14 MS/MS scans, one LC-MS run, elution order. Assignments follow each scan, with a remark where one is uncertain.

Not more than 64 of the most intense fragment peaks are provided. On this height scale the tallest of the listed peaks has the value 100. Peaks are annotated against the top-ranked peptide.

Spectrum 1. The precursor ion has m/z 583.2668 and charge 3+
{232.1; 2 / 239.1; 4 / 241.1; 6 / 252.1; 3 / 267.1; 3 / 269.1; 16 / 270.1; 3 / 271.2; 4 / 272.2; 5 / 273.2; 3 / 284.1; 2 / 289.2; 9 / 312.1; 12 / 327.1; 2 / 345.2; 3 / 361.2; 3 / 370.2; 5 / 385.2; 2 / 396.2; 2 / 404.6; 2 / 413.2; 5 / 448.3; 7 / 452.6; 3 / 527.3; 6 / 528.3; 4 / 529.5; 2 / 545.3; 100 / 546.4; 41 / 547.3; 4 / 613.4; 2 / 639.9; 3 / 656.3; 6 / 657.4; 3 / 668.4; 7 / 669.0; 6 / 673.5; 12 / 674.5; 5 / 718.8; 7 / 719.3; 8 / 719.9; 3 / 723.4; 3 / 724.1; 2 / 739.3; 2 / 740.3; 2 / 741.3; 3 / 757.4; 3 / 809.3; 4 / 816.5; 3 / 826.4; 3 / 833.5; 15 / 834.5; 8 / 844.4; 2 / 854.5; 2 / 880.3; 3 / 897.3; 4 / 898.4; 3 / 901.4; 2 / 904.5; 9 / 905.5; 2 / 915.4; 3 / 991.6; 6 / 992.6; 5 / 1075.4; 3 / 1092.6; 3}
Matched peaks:
y_4 448.3
y_5 +P 545.3
y_6 +K 673.5
y_7 +C[Carbamidomethyl] 833.5
y_8 +A 904.5
y_9 +S 991.6
y_10 +T 1092.6
y_12²⁺ +GE 639.9
y_13²⁺ +G 668.4
y_14²⁺ +T 719.3
b_2 +[Carbamyl]-MH 312.1
b_3 +T 413.2
b_6 +GGE 656.3
b_7 +T 757.4
b_8 +S 844.4
b_9 +A 915.4
b_10 +C[Carbamidomethyl] 1075.4
b_7-H2O 739.3
b_8-H2O 826.4
a_2 284.1
a_3 385.2
y_5 M+1 546.4
b_6 M+1 657.4
y_6 M+1 674.5
y_7 M+1 834.5
y_8 M+1 905.5
y_9 M+1 992.6
Matches:
- [Carbamyl]-MHTGGETSAC[Carbamidomethyl]KPSSVR 85%
Calculated mass: 1746.7778 Da
Precursor error: +0.5 ppm
From protein: Dual specificity tyrosine-phosphorylation-regulated kinase 1A (DYRK1A, Q13627)

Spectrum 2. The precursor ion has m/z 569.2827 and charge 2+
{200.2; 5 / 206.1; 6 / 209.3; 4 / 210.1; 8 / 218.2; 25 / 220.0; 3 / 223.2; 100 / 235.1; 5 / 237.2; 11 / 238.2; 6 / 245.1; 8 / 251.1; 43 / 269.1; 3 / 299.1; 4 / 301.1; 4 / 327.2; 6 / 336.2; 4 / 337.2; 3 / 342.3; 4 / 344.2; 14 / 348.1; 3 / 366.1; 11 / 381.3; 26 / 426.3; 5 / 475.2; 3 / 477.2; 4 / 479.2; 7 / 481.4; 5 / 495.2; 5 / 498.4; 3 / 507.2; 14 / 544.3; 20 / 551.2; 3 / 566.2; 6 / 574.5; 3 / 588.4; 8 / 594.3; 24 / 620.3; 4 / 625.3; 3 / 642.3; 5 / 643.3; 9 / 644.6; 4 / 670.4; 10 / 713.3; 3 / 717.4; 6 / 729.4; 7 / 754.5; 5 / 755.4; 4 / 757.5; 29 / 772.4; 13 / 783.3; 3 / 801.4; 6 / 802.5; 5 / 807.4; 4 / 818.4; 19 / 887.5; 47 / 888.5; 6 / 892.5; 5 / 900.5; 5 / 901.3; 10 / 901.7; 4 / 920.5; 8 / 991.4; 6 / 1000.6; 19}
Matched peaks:
y_2 +AK 218.2
y_3 +Y 381.3
y_4 +Y 544.3
y_5 +V 643.3
y_6 +E 772.4
y_7 +N[Deamidated] 887.5
y_8 +I 1000.6
b_2 +HI 251.1
b_3 +N[Deamidated] 366.1
b_4 +E 495.2
b_5 +V 594.3
b_6 +Y 757.5
b_7 +Y 920.5
b_8 +A 991.4
y_2-H2O 200.2
y_6-H2O 754.5
b_3-H2O 348.1
b_4-H2O 477.2
a_2 223.2
y_7 M+1 888.5
Matches:
- HIN[Deamidated]EVYYAK 99%
Calculated mass: 1136.5502 Da
Precursor error: +0.5 ppm

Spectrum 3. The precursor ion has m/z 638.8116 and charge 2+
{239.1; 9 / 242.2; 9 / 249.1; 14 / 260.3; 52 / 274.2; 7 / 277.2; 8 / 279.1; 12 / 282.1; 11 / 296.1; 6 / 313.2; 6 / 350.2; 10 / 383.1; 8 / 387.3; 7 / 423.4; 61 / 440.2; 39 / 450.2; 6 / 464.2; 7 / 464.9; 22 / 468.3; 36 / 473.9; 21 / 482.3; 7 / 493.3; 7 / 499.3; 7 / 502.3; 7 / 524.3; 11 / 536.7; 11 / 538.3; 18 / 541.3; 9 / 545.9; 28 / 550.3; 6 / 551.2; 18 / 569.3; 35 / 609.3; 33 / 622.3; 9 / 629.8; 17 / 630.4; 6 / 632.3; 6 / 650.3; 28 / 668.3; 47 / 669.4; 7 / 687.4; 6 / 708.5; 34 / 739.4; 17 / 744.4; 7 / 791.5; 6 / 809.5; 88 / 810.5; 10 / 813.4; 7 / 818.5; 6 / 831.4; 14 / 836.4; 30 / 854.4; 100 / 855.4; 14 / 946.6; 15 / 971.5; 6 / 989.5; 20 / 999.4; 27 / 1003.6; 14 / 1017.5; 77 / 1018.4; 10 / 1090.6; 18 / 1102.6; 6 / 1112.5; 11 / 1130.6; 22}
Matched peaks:
y_2 +LK 260.3
y_3 +Y 423.4
y_4 +D 538.3
y_5 +A 609.3
y_6 +V 708.5
y_7 +T 809.5
y_8 +H 946.6
y_8²⁺ 473.9
y_9 +G 1003.6
y_9²⁺ 502.3
y_10 +S 1090.6
y_10²⁺ 545.9
b_3 +GES 274.2
b_5 +GH 468.3
b_6 +T 569.3
b_7 +V 668.3
b_8 +A 739.4
b_9 +D 854.4
b_10 +Y 1017.5
b_11 +L 1130.6
y_2-H2O 242.2
y_7-H2O 791.5
b_4-H2O 313.2
b_5-H2O 450.2
b_6-H2O 551.2
b_7-H2O 650.3
b_9-H2O 836.4
b_10-H2O 999.4
b_11-H2O 1112.5
a_5 440.2
a_6 541.3
a_10 989.5
a_11 1102.6
p-H2O²⁺ 629.8
b_7 M+1 669.4
y_7 M+1 810.5
b_9 M+1 855.4
b_10 M+1 1018.4
Matches:
- GESGHTVADYLK 99%
Calculated mass: 1275.6095 Da
Precursor error: -0.7 ppm
From protein: Dual specificity tyrosine-phosphorylation-regulated kinase 1A (DYRK1A, Q13627)

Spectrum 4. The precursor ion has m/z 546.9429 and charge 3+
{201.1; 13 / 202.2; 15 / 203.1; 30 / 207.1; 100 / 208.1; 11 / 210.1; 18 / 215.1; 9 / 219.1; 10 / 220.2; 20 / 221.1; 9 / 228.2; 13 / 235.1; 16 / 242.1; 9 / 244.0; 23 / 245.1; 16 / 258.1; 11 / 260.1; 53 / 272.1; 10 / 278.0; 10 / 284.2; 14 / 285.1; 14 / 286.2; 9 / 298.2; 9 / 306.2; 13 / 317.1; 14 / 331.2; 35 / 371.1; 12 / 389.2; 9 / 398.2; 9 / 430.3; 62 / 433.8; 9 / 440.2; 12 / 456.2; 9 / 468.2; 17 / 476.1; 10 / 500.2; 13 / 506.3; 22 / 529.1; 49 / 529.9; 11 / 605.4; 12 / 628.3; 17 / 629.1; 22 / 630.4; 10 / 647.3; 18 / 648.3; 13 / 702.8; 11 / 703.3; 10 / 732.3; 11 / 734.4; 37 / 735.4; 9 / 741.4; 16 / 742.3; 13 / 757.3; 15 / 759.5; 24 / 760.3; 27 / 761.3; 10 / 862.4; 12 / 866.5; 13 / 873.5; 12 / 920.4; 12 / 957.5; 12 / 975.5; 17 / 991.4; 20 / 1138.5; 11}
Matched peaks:
y_2 +IK 260.1
y_3 +A 331.2
y_4 +V 430.3
y_5 +W[Dioxidation] 648.3
y_6²⁺ +E 389.2
y_11²⁺ 702.8
b_2 +AY 235.1
b_4 +DR 506.3
b_6 +VE 734.4
b_7 +Q 862.4
b_8 +E 991.4
y_2-H2O 242.1
a_2 207.1
b_9²⁺ or b_5 605.4
b_6 M+1 735.4
Matches:
- AYDRVEQEW[Dioxidation]VAIK 90%
Calculated mass: 1637.8049 Da
Precursor error: +1.2 ppm
From protein: Dual specificity tyrosine-phosphorylation-regulated kinase 1A (DYRK1A, Q13627)

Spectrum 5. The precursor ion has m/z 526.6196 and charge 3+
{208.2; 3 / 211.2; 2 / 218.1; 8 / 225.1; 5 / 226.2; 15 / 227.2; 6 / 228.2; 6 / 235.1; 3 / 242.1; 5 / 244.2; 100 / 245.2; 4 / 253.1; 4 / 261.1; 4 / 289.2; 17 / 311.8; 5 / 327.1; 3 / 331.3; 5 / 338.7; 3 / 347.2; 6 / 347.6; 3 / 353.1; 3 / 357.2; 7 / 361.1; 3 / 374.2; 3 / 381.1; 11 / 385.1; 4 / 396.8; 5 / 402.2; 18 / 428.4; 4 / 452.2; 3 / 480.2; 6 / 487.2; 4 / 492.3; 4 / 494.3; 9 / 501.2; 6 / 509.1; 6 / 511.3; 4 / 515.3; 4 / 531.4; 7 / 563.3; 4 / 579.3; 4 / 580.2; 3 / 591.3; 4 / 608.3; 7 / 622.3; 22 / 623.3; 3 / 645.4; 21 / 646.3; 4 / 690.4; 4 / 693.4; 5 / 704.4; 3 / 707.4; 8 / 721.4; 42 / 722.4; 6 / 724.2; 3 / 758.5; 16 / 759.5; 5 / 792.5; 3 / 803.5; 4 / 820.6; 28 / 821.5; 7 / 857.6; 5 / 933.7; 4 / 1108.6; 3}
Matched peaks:
y_2 +PK 244.2
y_4 +AI 428.4
y_5 +C 531.4
y_6 +N 645.4
y_7 +I 758.5
y_8 +V 857.6
b_2 +IQ 242.1
b_4 +DH 494.3
b_5 +Q 622.3
b_6 +V 721.4
b_7 +V 820.6
b_8 +I 933.7
y_2-H2O 226.2
b_2-NH3 225.1
b_7-NH3 803.5
b_5 M+1 623.3
y_6 M+1 646.3
b_6 M+1 722.4
y_7 M+1 759.5
b_7 M+1 821.5
Matches:
- IQDHQVVINCAIPK 99%
Calculated mass: 1576.8395 Da
Precursor error: -1.6 ppm
From protein: Protein enabled homolog (ENAH, Q8N8S7)

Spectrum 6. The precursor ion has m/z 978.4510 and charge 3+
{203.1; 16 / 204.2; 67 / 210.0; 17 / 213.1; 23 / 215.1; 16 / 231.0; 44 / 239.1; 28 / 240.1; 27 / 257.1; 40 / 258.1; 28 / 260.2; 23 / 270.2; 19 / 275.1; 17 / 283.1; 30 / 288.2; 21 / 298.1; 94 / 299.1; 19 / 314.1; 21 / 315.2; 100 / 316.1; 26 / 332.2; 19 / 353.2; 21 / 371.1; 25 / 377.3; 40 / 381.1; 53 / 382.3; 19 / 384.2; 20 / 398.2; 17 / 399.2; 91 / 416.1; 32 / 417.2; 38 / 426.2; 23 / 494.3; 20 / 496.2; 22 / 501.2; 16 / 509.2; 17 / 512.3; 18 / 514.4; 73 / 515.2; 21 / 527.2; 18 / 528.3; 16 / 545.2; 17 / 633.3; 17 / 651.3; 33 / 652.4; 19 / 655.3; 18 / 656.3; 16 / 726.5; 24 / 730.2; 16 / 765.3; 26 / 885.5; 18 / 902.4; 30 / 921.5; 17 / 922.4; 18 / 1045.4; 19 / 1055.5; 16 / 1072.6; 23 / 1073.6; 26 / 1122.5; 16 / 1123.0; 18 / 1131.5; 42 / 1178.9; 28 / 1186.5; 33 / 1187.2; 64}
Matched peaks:
y_3 +TEK 377.3
y_4 +H 514.4
y_5 +H 651.3
y_6 +N 765.3
y_7 +H 902.4
y_9 +GL 1072.6
y_12²⁺ +LHE 726.5
y_16²⁺ 921.5
y_18²⁺ +TF 1045.4
y_20²⁺ +GN 1131.5
b_2 +ET 231.0
b_3 +W 417.2
b_4 +Q 545.2
y_4-H2O 496.2
y_5-H2O 633.3
y_9-NH3 1055.5
b_2-H2O 213.1
b_3-H2O 399.2
b_4-H2O 527.2
b_5-H2O 655.3
b_16-H2O²⁺ 922.4
a_2 203.1
y_4 M+1 515.2
Matches:
- ETWQQGNTFTCSVLHEGLHNHHTEK 99%
Calculated mass: 2932.3311 Da
Precursor error: +0.0 ppm

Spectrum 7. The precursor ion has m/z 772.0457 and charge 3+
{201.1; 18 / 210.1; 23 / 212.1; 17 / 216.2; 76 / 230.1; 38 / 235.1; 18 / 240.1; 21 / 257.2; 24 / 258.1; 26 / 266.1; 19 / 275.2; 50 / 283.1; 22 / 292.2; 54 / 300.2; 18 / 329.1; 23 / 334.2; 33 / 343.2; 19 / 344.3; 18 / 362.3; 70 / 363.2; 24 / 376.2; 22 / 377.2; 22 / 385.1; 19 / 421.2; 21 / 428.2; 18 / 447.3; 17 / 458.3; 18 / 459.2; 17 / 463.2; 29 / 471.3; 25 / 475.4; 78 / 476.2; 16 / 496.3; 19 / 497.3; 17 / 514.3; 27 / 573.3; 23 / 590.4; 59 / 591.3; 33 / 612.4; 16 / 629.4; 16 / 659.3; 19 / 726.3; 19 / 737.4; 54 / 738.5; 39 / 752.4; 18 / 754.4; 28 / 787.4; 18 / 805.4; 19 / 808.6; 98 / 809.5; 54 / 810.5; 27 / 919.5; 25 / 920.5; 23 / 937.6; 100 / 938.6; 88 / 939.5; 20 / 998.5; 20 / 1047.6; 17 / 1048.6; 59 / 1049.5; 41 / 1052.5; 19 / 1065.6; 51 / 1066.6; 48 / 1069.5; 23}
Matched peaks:
y_2 +KK 275.2
y_3 +S 362.3
y_4 +I 475.4
y_5 +D 590.4
y_6 +F 737.4
y_7 +A 808.6
y_8 +E 937.6
y_9 +Q 1065.6
b_2 +[Carbamyl]-KQ 300.2
b_3²⁺ +T 201.1
b_4 +I 514.3
b_5 +D 629.4
y_4-NH3 458.3
y_8-H2O 919.5
y_9-H2O 1047.6
y_9-NH3 1048.6
b_2-NH3 283.1
b_4-H2O 496.3
b_5-NH3 612.4
b_9-NH3 998.5
b_4²⁺ or y_2-NH3 258.1
y_3 M+1 363.2
y_4 M+1 476.2
y_7 M+1 809.5
y_9-NH3 M+1 1049.5
Matches:
- [Carbamyl]-KQTIDNSQGAYQEAFDISKK 85%
Calculated mass: 2313.1237 Da
Precursor error: -3.6 ppm
From protein: 14-3-3 protein theta (YWHAQ, P27348)

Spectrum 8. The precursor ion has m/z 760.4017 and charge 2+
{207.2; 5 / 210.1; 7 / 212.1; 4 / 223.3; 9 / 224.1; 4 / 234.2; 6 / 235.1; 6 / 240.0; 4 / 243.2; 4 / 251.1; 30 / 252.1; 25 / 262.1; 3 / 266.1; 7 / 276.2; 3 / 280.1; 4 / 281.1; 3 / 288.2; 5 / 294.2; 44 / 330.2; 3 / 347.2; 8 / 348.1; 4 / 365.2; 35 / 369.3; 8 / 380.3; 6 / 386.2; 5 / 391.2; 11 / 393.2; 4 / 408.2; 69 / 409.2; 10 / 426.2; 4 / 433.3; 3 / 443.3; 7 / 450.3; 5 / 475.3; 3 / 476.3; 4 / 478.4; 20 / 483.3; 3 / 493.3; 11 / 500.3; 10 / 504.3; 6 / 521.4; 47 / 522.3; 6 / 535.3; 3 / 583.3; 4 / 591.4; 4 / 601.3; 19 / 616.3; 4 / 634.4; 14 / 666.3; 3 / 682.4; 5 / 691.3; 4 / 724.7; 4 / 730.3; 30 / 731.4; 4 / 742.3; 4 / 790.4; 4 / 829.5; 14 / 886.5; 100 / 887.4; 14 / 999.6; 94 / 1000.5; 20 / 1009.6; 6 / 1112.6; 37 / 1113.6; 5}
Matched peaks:
y_4 386.2
y_5 +G 443.3
y_6 +G 500.3
y_7 +T 601.3
y_8 +E 730.3
y_9 +V 829.5
y_10 +G 886.5
y_11 +L 999.6
y_12 +I 1112.6
y_14²⁺ +HN 682.4
b_2 +[Carbamyl]-LH 294.2
b_3 +N 408.2
b_4 +I 521.4
b_5 +L 634.4
b_6 +G 691.3
b_7 +V 790.4
y_4-NH3 369.3
y_5-NH3 426.2
y_6-NH3 483.3
y_7-H2O 583.3
b_2-H2O 276.2
b_3-NH3 391.2
b_4-NH3 504.3
a_2 266.1
a_3 380.3
a_4 493.3
b_3 M+1 409.2
b_4 M+1 522.3
y_8 M+1 731.4
y_10 M+1 887.4
y_11 M+1 1000.5
y_12 M+1 1113.6
Matches:
- [Carbamyl]-LHNILGVETGGPGGR 90%
Calculated mass: 1518.7903 Da
Precursor error: -0.9 ppm
From protein: Dual specificity tyrosine-phosphorylation-regulated kinase 1A (DYRK1A, Q13627)

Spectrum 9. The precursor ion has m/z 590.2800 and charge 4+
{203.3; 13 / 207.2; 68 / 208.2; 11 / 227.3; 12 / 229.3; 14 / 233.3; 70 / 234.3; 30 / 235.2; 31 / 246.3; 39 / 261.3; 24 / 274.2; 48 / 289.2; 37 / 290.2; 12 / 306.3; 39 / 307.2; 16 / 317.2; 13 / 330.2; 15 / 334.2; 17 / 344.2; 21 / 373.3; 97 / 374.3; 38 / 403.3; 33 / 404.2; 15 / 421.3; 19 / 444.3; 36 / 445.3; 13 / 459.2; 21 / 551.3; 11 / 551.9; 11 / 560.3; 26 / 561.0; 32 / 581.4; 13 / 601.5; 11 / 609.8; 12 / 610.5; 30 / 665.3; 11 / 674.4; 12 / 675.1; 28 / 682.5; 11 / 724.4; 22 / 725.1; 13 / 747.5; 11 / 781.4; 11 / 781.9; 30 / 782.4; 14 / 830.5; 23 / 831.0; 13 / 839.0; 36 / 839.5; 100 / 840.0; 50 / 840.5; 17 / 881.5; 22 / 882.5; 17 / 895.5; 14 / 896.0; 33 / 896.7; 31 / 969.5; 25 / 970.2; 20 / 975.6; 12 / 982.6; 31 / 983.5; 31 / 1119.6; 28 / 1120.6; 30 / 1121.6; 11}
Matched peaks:
y_3 +PEK 373.3
y_4 +A 444.3
y_5 +H 581.4
y_6 +T 682.5
y_8 +AQ[Deamidated] 882.5
y_9 +T 983.5
y_10 +H 1120.6
y_10²⁺ 561.0
y_11²⁺ +V 610.5
y_12²⁺ +E 675.1
y_13²⁺ +V 724.4
y_14²⁺ +D 781.9
y_16²⁺ +ID 896.0
y_17²⁺ +F 969.5
b_2 +FS 235.2
b_3 +W 421.3
b_14²⁺ 839.0
y_10-H2O²⁺ 551.9
y_11-H2O²⁺ 601.5
b_3-H2O 403.3
a_2 207.2
y_4 M+1 445.3
y_10 M+1 1121.6
Matches:
- FSWFIDDVEVHTAQ[Deamidated]THAPEK 70%
- FSWFIDDVEVHTAQTHAPEK with an M+1 precursor 5%

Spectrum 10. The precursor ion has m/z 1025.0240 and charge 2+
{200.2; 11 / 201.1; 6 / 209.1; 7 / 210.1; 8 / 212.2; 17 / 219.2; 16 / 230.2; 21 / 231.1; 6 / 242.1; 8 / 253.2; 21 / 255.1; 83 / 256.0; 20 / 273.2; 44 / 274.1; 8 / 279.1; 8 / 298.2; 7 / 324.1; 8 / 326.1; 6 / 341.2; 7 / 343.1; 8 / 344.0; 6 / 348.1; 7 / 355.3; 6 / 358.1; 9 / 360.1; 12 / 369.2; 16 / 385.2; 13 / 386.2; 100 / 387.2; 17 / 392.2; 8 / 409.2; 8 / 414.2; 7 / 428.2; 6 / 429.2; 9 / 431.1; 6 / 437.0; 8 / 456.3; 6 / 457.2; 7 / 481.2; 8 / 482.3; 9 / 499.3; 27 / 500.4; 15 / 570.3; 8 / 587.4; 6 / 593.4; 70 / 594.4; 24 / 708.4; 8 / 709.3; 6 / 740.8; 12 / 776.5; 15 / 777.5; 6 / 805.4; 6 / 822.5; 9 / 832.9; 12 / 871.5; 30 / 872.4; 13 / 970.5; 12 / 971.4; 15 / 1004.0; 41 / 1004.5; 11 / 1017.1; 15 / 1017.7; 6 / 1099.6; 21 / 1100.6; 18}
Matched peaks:
y_3 +FSR 409.2
y_5 +IA 593.4
y_6 +D 708.4
y_7 +Y 871.5
y_8 +V 970.5
y_9 +E 1099.6
b_2 +[Carbamyl]-TQ 273.2
b_3 +L 386.2
b_4 +I 499.3
b_5 +A 570.3
b_7 +HD 822.5
y_3-NH3 392.2
b_2-H2O 255.1
b_3-NH3 369.2
b_4-NH3 482.3
b_7-NH3 805.4
b_3 M+1 387.2
y_5 M+1 594.4
y_7 M+1 872.4
y_9 M+1 1100.6
Matches:
- [Carbamyl]-TQLIAHDKEVYDIAFSR 90%
Calculated mass: 2048.0327 Da
Precursor error: +0.4 ppm
From protein: DDB1- and CUL4-associated factor 7 (DCAF7, P61962)

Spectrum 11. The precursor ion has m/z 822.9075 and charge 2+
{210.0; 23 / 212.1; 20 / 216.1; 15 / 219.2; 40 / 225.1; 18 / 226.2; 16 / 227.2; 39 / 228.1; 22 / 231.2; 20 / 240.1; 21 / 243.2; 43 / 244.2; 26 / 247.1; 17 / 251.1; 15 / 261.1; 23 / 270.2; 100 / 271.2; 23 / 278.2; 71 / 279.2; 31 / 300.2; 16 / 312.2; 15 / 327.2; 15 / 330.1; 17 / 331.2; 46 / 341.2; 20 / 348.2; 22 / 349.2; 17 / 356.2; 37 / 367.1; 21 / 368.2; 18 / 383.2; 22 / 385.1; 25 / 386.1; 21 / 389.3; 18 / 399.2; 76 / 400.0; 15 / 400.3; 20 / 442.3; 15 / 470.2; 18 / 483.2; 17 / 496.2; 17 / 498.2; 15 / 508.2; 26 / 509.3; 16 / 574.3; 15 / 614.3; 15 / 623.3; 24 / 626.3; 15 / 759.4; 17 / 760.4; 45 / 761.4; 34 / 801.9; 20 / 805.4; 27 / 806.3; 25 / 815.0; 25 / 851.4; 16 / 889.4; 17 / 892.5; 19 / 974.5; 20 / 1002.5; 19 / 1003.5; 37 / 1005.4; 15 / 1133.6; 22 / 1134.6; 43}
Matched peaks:
y_2 +MK 278.2
y_4 +TE 508.2
y_5 +D 623.3
y_6 +H 760.4
y_8 +NK 1002.5
y_9 +M 1133.6
b_2 +[Carbamyl]-LL 270.2
b_3 +E 399.2
y_2-NH3 261.1
Matches:
- [Carbamyl]-LLELMNKHDTEMK 35%

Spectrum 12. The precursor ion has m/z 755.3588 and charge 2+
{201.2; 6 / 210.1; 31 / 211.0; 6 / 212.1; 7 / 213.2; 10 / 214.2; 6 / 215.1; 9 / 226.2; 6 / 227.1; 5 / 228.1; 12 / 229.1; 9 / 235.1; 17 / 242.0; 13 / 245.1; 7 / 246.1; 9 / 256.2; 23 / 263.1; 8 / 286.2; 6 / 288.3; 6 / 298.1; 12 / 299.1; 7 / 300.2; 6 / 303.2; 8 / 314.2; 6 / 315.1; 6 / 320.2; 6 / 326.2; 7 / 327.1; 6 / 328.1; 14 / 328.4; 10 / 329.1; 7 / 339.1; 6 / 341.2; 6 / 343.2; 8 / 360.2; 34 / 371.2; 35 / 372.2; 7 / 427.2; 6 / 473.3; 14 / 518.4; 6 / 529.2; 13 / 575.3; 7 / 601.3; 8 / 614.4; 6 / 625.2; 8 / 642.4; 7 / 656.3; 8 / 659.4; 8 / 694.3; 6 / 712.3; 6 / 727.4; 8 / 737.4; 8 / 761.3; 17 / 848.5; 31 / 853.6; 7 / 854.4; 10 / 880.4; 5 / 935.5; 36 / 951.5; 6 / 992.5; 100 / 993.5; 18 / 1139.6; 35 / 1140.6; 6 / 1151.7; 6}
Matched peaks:
y_2 +QR 303.2
y_3 +G 360.2
y_4 +L 473.3
y_5 +Q 601.3
y_6 +C[Carbamidomethyl] 761.3
y_7 +S 848.5
y_8 +S 935.5
y_9 +G 992.5
y_10 +F 1139.6
b_2 +[Carbamyl]-IV 256.2
b_3 +D 371.2
b_4 +F 518.4
b_5 +G 575.3
y_2-NH3 286.2
a_2 228.1
a_3 or y_3-NH3 343.2
b_3 M+1 372.2
y_9 M+1 993.5
y_10 M+1 1140.6
Matches:
- [Carbamyl]-IVDFGSSC[Carbamidomethyl]QLGQR 85%
Calculated mass: 1508.7042 Da
Precursor error: -0.7 ppm

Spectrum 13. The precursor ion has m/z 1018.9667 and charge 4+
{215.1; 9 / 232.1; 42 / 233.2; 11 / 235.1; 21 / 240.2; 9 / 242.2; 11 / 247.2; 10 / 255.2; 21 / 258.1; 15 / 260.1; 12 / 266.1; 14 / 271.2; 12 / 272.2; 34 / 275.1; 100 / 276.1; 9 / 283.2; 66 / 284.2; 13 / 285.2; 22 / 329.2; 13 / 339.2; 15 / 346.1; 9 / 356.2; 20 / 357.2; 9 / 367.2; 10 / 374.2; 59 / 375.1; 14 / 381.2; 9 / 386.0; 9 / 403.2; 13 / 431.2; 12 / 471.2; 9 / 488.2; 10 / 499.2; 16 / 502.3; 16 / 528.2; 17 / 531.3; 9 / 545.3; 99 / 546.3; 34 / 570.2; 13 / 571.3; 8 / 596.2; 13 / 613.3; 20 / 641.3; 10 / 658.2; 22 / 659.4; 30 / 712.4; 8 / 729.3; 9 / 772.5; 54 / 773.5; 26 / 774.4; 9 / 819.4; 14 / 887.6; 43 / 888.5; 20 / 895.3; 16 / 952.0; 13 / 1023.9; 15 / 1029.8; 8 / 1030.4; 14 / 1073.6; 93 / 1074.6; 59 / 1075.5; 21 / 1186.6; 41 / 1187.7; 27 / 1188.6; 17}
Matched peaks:
y_2 +PR 272.2
y_3 +M 403.2
y_4 +Q 531.3
y_5 +Q 659.4
y_6 +I 772.5
y_7 +D 887.6
y_8 +W 1073.6
y_9 +I 1186.6
b_2 +[Carbamyl]-AC[Carbamidomethyl] 275.1
b_3 +V 374.2
b_4 +N 488.2
b_5 +G 545.3
b_7 +IA 729.3
y_2-NH3 255.2
b_3-H2O 356.2
b_4-NH3 471.2
b_5-NH3 528.2
b_7-NH3 712.4
a_2 247.2
b_6-NH3 or y_5-H2O 641.3
b_3 M+1 375.1
b_5 M+1 546.3
y_6 M+1 773.5
y_7 M+1 888.5
y_8 M+1 1074.6
y_9 M+1 1187.7
Matches:
- [Carbamyl]-AC[Carbamidomethyl]VNGIAWAPHSSC[Carbamidomethyl]HIC[Carbamidomethyl]TAADDHQALIWDIQQMPR 85%
Calculated mass: 4071.8349 Da
Precursor error: +0.7 ppm
From protein: DDB1- and CUL4-associated factor 7 (DCAF7, P61962)

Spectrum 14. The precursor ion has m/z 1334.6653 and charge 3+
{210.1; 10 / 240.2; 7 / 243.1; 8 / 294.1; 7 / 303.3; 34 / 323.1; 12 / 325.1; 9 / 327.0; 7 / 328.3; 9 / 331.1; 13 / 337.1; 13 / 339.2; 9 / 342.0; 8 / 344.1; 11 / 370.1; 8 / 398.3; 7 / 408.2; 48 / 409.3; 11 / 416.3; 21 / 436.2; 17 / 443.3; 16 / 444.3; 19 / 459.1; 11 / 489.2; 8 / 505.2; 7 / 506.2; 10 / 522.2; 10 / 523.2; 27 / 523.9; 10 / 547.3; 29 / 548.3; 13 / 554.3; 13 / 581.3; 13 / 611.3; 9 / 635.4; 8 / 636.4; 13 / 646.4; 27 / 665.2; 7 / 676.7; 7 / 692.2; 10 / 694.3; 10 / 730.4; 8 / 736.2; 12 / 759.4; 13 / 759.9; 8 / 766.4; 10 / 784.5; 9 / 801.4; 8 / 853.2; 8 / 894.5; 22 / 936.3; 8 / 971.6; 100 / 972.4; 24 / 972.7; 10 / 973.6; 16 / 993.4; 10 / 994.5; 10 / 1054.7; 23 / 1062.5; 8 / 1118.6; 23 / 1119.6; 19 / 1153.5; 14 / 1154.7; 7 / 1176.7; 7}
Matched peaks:
y_2 +QR 303.3
y_3 +L 416.3
y_4 +M 547.3
y_5 +V 646.4
y_6 +I 759.4
y_8 +PD 971.6
y_9 +M[Oxidation] 1118.6
y_12²⁺ +NQV 730.4
y_3-H2O 398.3
b_5-H2O 522.2
b_7-NH3 or b_14²⁺ 766.4
y_4 M+1 548.3
y_9 M+1 1119.6
Matches:
- QPNISDQQVSALSYSDQIQQPLTNQVM[Oxidation]PDIVMLQR with an M+1 precursor 40%
- QPNISDQ[Deamidated]QVSALSYSDQIQQPLTNQVM[Oxidation]PDIVMLQR 10%

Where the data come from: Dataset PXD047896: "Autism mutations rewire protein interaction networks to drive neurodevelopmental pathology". The origin of the sample is Homo sapiens. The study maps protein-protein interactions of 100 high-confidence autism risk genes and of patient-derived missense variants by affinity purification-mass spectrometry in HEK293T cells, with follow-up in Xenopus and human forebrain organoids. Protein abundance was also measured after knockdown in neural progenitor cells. Experimental condition: method: Orbitrap Fusion Lumos, label-free. Enzyme used for proteolysis: trypsin. Note that fragmentation was by HCD. Low-resolution MS/MS; allow 0.5 m/z on fragment masses.